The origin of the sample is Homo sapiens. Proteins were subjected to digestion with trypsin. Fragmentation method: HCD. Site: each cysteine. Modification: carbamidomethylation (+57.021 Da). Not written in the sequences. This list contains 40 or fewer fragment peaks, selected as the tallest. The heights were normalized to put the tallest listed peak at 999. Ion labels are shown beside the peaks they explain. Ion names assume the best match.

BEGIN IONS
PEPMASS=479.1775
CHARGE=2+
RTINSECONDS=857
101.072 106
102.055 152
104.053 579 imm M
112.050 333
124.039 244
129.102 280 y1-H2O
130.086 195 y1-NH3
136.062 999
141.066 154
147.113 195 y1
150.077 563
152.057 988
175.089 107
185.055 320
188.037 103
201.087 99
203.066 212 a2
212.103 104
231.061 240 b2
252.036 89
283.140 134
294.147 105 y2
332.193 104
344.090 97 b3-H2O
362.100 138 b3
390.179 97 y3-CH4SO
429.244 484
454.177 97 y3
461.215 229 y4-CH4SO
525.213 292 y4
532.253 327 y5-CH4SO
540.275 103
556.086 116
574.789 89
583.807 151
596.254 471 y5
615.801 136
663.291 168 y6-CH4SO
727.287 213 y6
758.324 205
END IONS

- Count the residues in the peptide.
  Residues: 8.

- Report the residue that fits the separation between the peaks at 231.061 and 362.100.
  Gap 131.039: methionine (M), residue mass 131.040.

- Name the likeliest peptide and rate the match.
  * DDMAACM[Oxidation]K - 99%

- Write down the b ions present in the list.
  b2 and b3.

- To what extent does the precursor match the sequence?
  Compared with the calculated m/z (479.1774), the error amounts to +0.3 ppm.

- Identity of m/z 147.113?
  The ion observed at m/z 147.113 is y1. It represents the last residue (K), charge 1+.

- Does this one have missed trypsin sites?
  None.